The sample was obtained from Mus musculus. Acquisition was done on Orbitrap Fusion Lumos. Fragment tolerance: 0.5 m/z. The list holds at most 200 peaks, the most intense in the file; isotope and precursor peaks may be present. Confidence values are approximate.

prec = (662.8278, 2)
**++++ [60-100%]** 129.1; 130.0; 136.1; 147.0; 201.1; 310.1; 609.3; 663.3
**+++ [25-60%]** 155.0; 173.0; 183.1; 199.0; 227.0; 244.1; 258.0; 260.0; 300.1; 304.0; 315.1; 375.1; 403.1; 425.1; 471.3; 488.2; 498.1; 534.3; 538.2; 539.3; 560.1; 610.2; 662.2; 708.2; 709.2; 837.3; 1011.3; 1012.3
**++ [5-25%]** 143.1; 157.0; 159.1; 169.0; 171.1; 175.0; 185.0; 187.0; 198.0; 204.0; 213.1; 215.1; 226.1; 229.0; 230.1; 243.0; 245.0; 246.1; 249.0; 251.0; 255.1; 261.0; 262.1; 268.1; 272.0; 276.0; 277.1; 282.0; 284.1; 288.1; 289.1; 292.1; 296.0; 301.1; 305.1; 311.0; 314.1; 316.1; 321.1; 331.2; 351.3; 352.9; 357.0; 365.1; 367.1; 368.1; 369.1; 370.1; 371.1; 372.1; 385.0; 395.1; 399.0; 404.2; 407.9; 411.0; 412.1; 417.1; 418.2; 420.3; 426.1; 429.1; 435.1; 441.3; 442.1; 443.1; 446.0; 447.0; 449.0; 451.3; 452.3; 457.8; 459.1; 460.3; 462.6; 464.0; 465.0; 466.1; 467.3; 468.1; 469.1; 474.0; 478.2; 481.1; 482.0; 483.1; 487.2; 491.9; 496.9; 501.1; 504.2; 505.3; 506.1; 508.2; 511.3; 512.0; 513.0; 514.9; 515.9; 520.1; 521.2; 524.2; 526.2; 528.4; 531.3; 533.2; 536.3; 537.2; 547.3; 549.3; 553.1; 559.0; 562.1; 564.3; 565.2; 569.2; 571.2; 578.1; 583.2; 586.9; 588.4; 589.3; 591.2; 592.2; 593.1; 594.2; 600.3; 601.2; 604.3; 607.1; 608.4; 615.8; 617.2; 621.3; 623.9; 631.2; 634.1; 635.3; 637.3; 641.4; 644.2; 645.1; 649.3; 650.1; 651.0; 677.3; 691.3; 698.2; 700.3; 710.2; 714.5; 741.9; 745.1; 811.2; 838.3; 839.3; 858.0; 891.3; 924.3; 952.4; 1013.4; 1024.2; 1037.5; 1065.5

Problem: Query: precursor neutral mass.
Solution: M = (m/z − 1.00728) × 2 = 1323.641 Da.

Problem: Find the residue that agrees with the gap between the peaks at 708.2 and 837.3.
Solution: The residue mass of glutamate (E) is 129.0, which matches the gap of 129.1.

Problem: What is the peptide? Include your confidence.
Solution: [Acetyl]-EQS[Phospho]KLEDIIK
Estimated confidence: 98%

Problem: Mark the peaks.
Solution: y1 +K 147.0 | y2 +I 260.0 | y4 +DI 488.2 | y5 +E 617.2 | b2 +[Acetyl]-EQ 300.1 | b5 +S[Phospho]KL 708.2 | b6 +E 837.3 | b8 +DI 1065.5 | y1-H2O 129.1 | b2-H2O 282.0 | b4-NH3 578.1 | a2 272.0 | b5 iso1 709.2 | b6 iso1 838.3

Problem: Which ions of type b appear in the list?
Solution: b2, b5, b6 and b8.

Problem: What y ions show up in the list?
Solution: y1, y2, y4 and y5.

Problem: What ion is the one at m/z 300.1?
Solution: Identity of m/z 300.1: b2 - the first 2 residues (EQ), charge 1+.